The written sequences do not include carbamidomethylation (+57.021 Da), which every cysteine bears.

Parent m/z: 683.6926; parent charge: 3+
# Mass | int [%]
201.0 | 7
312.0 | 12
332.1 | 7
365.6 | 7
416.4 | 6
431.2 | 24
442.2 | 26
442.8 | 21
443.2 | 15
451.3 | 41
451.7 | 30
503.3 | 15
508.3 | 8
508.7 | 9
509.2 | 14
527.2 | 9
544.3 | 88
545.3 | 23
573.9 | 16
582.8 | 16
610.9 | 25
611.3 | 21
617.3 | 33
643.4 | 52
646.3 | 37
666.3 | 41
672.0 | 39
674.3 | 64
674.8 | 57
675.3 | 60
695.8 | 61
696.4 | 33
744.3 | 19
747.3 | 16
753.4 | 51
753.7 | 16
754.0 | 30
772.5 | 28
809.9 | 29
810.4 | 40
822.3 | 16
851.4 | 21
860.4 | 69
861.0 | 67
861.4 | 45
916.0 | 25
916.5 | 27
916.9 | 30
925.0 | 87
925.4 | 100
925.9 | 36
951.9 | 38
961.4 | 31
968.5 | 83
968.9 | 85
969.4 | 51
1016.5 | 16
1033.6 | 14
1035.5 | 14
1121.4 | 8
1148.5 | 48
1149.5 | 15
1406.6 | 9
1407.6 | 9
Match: LSETLDRAFDEEVIRQK [99%]
Molecular formula: C88H145N25O31; Monoisotopic mass: 2048.0538 Da; Mass error: +1.0 ppm; Cleavages seen: 11 of 16; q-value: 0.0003; Measured neutral mass: 2048.056 Da; Order taken from the database: T4-D6, R7-A8, I14-Q16
Identified fragments:
* 544.3 = y4
* 643.4 = y5
* 772.5 = y6
* 451.3 = y7^2
* 1016.5 = y8
* 582.8 = y9^2
* 695.8 = y11^2
* 860.4 = y14^2
* 925.4 = y15^2
* 968.9 = y16^2
* 646.3 = y16^3
* 201.0 = b2
* 1033.6 = b9
* 1148.5 = b10
* 1406.6 = b12
* 951.9 = b16^2
* 851.4 = y14-H2O^2
* 916.0 = y15-H2O^2
* 312.0 = b3-H2O
* 508.3 = b9-H2O^2
* 431.2 = y3 or b4
* 527.2 = y4-NH3 or b5-NH3
* 744.3 = b13-H2O^2 or y12-H2O^2
* 753.4 = y12^2 or b13^2
* 809.9 = y13^2 or b14^2
* 545.3 = y4+i
* 1149.5 = b10+i
* 1407.6 = b12+i

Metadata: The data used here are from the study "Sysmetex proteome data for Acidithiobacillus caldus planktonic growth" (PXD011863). Derived from Acidithiobacillus caldus. Recorded for this sample: material: planktonic cells. The peptides come from proteins digested with trypsin. Instrument | LTQ Orbitrap Elite. Fragments were measured at unit resolution, so match them within 0.5 m/z.